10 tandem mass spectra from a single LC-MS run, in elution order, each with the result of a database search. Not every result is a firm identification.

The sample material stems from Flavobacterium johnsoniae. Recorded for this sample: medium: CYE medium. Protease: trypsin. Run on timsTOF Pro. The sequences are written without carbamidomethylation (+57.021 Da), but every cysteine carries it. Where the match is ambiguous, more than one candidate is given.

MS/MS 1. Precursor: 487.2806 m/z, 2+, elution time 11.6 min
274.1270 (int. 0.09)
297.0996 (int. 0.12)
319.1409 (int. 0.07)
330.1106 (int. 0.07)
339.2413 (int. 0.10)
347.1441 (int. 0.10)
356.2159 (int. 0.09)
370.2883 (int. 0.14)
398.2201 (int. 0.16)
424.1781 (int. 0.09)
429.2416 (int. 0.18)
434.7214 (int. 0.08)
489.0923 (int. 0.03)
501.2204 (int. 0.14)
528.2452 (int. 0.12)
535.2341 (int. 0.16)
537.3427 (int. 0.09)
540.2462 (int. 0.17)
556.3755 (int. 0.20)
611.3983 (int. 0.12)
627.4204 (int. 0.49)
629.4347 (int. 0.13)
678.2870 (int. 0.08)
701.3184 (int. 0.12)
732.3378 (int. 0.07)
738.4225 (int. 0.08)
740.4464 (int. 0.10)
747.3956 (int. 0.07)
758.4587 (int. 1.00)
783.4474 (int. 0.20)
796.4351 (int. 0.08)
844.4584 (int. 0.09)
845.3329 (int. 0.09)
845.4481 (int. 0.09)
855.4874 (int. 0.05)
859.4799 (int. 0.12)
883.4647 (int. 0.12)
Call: TNMAAPIKK (probable)
Fragment assignments: 319.1409 a(3), 330.1106 b(3)-17, 339.2413 PIK internal, 347.1441 b(3), 556.3755 y(5), 627.4204 y(6), 758.4587 y(7), 855.4874 y(8)-17

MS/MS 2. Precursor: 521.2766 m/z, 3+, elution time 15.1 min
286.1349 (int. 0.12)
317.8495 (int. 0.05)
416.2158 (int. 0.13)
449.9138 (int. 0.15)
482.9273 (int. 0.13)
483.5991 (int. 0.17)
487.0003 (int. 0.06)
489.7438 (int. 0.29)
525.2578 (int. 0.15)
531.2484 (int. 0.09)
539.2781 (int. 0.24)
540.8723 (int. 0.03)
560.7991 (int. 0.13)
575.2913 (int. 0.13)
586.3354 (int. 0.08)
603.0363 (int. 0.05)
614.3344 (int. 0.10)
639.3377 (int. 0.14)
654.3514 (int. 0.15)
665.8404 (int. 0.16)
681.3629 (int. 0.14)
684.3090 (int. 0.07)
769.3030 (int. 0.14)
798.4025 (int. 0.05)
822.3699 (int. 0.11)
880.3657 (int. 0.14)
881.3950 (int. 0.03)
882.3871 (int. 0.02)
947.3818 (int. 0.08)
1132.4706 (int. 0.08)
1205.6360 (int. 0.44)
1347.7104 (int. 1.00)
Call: DVAAKVGDRPGGYTR (probable)
Fragment assignments: 286.1349 b(3), 482.9273 y(14)(3+), 489.7438 y(9)(2+), 539.2781 y(10)(2+), 665.8404 y(13)-17(2+), 1205.6360 y(11), 1347.7104 y(13)

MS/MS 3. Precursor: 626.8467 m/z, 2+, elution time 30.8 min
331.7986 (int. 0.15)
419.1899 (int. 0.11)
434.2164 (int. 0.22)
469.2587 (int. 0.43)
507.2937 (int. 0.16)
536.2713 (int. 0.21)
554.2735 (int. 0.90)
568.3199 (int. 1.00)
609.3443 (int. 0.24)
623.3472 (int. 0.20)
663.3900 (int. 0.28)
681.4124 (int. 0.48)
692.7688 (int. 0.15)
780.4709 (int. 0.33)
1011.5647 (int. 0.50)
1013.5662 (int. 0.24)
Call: EIETVIVGQHK (possible) / ELETVIVGQHK (possible)
Fragment assignments, taking the likeliest candidate: 469.2587 y(4), 554.2735 b(5)-18, 568.3199 y(5), 681.4124 y(6), 780.4709 y(7)

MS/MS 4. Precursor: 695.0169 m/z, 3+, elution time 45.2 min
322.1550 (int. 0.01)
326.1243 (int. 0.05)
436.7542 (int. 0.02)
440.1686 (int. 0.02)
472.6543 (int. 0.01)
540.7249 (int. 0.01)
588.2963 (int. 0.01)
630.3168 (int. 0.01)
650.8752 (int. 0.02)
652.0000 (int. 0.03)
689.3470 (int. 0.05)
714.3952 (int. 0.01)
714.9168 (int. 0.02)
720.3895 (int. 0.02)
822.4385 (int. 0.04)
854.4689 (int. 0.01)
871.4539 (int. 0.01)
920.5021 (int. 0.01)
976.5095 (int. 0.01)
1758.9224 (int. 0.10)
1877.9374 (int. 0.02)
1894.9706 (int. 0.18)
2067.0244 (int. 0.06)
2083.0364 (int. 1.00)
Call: MGHNSEQSIQVIVEAERR (probable)
Fragment assignments: 326.1243 b(3), 436.7542 y(7)(2+), 440.1686 b(4), 689.3470 p-17(3+), 714.3952 y(12)(2+), 822.4385 y(14)(2+), 854.4689 y(7)-18, 976.5095 y(17)(2+), 1877.9374 y(16)-17, 1894.9706 y(16), 2083.0364 p

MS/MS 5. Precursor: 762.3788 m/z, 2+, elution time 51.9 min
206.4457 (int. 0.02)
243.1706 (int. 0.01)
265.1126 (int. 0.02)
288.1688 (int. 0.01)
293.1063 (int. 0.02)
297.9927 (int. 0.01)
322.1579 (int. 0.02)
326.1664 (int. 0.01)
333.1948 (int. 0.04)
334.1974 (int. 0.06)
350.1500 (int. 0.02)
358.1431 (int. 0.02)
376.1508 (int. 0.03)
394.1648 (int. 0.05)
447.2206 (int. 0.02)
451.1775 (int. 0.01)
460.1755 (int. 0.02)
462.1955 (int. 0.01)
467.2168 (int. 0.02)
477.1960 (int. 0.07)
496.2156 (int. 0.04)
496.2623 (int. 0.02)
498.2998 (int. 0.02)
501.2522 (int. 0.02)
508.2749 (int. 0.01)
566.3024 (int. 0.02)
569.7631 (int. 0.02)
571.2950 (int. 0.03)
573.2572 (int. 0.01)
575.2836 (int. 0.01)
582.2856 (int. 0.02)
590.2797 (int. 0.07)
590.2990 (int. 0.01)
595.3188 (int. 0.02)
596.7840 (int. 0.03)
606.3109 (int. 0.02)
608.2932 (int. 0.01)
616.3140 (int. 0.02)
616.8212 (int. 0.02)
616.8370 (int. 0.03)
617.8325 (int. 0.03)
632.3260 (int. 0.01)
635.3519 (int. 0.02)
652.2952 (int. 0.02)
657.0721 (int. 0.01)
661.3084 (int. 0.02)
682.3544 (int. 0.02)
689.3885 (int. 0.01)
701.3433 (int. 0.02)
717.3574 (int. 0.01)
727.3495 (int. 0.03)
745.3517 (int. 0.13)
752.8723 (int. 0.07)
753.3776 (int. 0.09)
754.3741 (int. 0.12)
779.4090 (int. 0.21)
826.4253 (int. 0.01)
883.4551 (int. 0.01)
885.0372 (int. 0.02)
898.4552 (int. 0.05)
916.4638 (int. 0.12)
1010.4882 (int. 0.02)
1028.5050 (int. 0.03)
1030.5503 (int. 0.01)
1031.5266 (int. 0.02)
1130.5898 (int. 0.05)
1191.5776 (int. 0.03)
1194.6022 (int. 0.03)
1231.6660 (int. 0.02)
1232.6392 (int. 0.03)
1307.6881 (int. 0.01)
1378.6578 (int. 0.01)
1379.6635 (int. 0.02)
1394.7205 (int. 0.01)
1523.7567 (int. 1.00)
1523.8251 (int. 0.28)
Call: EYTTIHPSVYWK (confident)
Fragment assignments: 333.1948 y(2), 376.1508 b(3)-18, 394.1648 b(3), 447.2206 PSVY internal, 477.1960 b(4)-18, 496.2623 y(3), 590.2797 b(5)-18, 595.3188 y(4), 608.2932 b(5), 682.3544 y(5), 717.3574 a(6), 727.3495 b(6)-18, 745.3517 b(6), 753.3776 p-18(2+), 779.4090 y(6), 898.4552 y(7)-18, 916.4638 y(7), 1010.4882 b(9)-18, 1028.5050 b(9), 1130.5898 y(9), 1191.5776 b(10), 1231.6660 y(10), 1394.7205 y(11), 1523.7567 p

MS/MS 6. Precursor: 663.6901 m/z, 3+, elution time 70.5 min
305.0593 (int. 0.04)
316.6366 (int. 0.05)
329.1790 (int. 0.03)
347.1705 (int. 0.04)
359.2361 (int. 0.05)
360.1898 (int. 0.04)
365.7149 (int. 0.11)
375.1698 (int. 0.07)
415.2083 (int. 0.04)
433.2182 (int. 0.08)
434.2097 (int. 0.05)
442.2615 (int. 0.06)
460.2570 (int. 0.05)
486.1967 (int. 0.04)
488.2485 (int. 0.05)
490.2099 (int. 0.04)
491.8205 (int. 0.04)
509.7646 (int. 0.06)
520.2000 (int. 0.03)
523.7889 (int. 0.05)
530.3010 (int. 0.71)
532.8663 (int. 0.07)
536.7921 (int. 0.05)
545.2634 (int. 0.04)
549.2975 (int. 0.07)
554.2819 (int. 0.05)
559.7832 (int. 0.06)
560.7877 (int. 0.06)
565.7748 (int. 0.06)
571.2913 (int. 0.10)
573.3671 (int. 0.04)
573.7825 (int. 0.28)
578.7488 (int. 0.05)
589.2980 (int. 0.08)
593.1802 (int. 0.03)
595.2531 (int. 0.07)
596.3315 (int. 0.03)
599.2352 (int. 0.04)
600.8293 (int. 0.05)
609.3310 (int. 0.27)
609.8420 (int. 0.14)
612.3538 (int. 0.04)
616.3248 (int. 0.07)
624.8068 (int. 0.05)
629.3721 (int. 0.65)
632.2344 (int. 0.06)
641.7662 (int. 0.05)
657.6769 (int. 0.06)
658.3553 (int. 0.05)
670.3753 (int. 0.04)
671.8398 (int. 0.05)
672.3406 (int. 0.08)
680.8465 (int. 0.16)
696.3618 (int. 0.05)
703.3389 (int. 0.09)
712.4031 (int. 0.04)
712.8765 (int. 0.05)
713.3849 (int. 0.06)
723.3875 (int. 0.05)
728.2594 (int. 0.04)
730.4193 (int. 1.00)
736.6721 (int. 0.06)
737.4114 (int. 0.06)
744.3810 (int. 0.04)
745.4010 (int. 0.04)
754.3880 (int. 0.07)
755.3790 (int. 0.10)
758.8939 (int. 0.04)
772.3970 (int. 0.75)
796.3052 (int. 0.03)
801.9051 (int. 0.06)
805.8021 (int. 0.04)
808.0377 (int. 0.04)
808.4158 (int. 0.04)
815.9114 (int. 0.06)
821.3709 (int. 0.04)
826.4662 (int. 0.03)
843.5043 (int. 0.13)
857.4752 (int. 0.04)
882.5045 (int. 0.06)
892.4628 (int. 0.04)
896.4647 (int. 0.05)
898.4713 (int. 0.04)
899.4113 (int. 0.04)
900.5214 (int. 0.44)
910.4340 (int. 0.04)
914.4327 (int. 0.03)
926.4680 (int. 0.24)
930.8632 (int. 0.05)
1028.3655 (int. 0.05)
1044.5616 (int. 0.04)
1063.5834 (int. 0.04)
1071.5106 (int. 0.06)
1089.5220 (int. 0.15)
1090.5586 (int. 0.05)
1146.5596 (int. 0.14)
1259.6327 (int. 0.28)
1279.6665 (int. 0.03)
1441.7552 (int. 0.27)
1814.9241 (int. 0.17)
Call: GAVIFINQDMTAVNLLNR (possible)
Fragment assignments: 442.2615 y(8)-17(2+), 612.3538 y(5)-17, 629.3721 y(5), 657.6769 p-18(3+), 815.9114 y(14)-18(2+), 882.5045 y(8)-18, 900.5214 y(8), 1071.5106 b(10)-18, 1089.5220 b(10), 1814.9241 b(17)

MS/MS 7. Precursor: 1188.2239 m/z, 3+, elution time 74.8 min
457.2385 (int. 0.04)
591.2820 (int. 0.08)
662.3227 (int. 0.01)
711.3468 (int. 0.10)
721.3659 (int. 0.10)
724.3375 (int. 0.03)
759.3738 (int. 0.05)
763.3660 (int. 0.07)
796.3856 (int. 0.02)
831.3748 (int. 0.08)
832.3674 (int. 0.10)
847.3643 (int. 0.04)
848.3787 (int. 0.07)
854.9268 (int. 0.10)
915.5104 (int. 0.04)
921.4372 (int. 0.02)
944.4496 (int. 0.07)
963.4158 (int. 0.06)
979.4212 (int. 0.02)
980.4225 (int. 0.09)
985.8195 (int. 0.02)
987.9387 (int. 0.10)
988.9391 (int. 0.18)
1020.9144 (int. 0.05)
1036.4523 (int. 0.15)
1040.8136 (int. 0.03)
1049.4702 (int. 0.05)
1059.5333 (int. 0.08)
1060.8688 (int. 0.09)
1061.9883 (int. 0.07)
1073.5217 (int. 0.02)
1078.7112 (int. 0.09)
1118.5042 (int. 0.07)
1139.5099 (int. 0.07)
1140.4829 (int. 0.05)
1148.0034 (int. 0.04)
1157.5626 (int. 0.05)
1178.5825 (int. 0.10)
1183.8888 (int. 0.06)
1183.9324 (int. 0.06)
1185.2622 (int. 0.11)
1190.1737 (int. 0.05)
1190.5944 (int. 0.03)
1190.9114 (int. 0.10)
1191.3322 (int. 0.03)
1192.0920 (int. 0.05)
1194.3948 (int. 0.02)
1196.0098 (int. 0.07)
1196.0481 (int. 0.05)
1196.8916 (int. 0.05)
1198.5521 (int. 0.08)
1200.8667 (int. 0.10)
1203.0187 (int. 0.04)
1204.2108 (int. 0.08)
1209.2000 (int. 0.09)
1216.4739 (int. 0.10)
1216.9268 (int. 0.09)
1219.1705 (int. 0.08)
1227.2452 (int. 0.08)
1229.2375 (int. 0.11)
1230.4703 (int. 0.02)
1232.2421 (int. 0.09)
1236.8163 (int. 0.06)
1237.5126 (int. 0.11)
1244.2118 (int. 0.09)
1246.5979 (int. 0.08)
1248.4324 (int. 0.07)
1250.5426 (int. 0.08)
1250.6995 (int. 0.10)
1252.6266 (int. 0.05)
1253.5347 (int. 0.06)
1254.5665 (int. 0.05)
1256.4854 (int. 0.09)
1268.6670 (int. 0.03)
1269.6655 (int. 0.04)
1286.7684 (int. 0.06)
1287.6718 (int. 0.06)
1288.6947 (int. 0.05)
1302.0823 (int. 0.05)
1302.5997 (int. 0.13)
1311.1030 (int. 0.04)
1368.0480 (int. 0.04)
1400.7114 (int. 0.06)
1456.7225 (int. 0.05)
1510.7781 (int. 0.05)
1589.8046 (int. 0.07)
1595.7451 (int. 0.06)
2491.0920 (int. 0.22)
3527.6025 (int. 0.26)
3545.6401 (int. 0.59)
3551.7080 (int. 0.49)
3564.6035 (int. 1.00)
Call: AIGQSNEM[Oxidation]LIVIDGMPINNGNNTNDGTTAQSSGGR (likely) / AIGQSNEMLIVIDGM[Oxidation]PINNGNNTNDGTTAQSSGGR (unlikely)
Fragment assignments, taking the likeliest candidate: 457.2385 b(5), 591.2820 y(6), 662.3227 y(7), 763.3660 y(8), 847.3643 b(8), 921.4372 y(10), 979.4212 y(20)-17(2+), 987.9387 y(20)(2+), 1036.4523 y(11), 1073.5217 b(10), 1139.5099 y(23)(2+), 1196.0481 y(24)(2+), 1268.6670 b(12)-17, 1269.6655 b(12)-17 isotope, 1400.7114 b(13)

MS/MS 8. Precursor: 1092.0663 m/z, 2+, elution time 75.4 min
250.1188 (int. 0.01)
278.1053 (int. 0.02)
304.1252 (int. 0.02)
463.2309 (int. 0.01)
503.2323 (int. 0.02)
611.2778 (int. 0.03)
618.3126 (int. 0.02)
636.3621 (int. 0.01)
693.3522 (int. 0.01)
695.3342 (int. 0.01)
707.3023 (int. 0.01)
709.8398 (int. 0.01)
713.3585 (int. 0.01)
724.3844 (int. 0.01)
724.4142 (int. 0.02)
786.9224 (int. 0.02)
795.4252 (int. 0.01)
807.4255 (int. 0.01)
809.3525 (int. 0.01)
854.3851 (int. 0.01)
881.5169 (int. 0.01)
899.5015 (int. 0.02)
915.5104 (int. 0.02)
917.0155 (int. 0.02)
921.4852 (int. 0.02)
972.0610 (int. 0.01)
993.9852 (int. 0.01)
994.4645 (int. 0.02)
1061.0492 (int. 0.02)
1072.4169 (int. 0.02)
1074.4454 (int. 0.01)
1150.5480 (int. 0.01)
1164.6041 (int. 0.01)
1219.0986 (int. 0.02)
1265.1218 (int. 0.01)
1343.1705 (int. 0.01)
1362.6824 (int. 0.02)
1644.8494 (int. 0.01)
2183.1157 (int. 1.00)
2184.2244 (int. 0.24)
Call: AYNYVIVPIHDFDQVVYK (possible)
Fragment assignments: 611.2778 b(5), 636.3621 y(5), 786.9224 y(13)(2+), 1150.5480 y(9), 2183.1157 p

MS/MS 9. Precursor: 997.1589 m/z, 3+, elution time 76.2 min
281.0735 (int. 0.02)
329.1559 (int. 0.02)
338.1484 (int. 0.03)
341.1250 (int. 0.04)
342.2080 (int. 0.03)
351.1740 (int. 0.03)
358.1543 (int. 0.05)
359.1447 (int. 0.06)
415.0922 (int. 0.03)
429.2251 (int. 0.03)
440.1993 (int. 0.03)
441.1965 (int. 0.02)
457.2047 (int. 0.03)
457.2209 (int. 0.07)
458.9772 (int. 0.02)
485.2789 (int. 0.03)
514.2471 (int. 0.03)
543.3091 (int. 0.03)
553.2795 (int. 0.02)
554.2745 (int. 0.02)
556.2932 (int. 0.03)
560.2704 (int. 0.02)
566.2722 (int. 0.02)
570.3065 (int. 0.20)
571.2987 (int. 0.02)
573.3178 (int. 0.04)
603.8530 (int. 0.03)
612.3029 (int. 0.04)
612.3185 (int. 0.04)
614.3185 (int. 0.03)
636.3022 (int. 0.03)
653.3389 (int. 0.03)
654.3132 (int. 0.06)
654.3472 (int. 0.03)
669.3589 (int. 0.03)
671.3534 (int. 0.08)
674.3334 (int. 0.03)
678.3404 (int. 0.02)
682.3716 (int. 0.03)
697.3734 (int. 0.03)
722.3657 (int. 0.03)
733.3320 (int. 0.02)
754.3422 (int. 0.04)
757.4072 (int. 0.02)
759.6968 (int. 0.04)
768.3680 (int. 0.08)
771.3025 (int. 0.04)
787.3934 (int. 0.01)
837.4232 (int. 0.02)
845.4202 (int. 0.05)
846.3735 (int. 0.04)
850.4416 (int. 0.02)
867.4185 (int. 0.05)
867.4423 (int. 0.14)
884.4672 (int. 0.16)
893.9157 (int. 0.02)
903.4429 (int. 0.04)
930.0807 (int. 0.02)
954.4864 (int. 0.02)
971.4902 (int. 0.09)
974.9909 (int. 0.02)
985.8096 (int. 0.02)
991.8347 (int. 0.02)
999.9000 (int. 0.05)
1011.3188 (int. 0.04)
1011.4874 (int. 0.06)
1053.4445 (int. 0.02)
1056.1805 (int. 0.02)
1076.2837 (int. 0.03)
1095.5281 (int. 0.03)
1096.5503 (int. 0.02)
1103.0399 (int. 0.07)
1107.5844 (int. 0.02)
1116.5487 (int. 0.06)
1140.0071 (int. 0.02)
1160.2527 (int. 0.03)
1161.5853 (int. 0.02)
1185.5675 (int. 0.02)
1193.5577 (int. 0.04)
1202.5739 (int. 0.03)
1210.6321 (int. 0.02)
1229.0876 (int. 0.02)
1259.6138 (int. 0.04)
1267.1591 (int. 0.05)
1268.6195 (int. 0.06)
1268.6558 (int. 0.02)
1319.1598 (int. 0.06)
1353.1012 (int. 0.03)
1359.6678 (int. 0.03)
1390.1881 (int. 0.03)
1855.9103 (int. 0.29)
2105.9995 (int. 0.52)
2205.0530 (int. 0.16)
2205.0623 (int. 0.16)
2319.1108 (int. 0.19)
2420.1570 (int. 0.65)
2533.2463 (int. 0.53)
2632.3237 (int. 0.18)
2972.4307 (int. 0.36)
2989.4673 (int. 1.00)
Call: GNWVLTNVSYPGSDYIKVNSFDLADSK (probable)
Fragment assignments: 341.1250 b(3)-17, 358.1543 b(3), 429.2251 a(4), 440.1993 b(4)-17, 457.2209 b(4), 553.2795 b(5)-17, 570.3065 b(5), 612.3185 y(11)(2+), 653.3389 b(6)-18, 671.3534 b(6), 768.3680 b(7)-17, 867.4423 b(8)-17, 884.4672 b(8), 971.4902 b(9), 1095.5281 y(10), 1103.0399 y(20)(2+), 1116.5487 b(10)-18, 1229.0876 b(22)(2+), 1855.9103 y(17), 2105.9995 y(19), 2205.0623 y(20), 2319.1108 y(21), 2420.1570 y(22), 2533.2463 y(23), 2632.3237 y(24), 2989.4673 p

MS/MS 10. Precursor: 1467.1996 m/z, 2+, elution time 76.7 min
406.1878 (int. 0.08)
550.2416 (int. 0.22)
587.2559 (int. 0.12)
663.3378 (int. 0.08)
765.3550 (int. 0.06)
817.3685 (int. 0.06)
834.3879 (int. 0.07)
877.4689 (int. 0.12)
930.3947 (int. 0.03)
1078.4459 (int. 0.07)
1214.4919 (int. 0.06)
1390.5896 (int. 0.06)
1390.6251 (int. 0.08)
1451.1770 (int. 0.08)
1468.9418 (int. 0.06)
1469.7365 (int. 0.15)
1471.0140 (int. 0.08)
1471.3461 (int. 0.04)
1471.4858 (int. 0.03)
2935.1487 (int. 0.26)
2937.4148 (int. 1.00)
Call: GTNWQDEVFQNAPIINNDLTISGGSDK (probable)
Fragment assignments: 406.1878 y(4), 550.2416 y(6), 587.2559 b(5), 663.3378 y(7), 877.4689 y(9), 930.3947 b(8), 1390.5896 b(12)